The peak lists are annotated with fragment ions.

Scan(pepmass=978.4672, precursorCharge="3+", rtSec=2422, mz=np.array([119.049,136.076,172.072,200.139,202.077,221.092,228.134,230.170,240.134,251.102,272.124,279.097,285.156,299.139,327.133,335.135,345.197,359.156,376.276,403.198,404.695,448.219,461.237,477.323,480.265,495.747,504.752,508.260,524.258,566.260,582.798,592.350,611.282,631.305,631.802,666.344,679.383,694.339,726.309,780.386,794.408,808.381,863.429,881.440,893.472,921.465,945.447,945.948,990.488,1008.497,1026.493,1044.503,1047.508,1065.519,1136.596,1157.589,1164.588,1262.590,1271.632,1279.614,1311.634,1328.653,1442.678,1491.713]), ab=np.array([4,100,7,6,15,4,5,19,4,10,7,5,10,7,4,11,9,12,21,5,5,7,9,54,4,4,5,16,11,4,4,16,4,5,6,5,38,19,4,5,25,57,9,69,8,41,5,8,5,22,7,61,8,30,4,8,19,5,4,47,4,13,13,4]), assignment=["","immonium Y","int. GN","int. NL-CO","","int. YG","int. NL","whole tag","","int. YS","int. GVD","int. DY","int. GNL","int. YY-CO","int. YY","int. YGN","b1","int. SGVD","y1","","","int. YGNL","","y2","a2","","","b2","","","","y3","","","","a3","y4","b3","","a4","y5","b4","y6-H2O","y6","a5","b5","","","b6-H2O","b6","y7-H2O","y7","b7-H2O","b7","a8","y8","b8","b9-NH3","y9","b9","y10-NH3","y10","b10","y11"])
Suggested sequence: [+229.1629]-DYWNLSGVDYYGNLYSDSDTK[+229.1629]
P(correct): 99%
Runners-up: none in contention
Mods: a TMT 6/10/11-plex tag on the N-terminus and a TMT 6/10/11-plex tag on K21
Chemical formula: C127[13C]8H191N27[15N]2O44
Monoisotopic mass: 2932.3809 Da
Explained intensity: 89%
Bonds covered: 20 of 20
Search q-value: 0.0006
From protein: SusC/RagA family TonB-linked outer membrane protein (EU348_03050, A0A411DIJ2)
Measured neutral mass: 2932.380 Da
Order not fixed by the main ion series: none

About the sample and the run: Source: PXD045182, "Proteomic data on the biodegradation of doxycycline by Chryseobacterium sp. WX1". Source species: Chryseobacterium sp. P567. Sample conditions: strain: WX1; material: cells; time: 24 h; medium: doxycycline degradation medium. Digestion of the proteins employed trypsin. Instrument and fragmentation method: Orbitrap Exploris 480, HCD.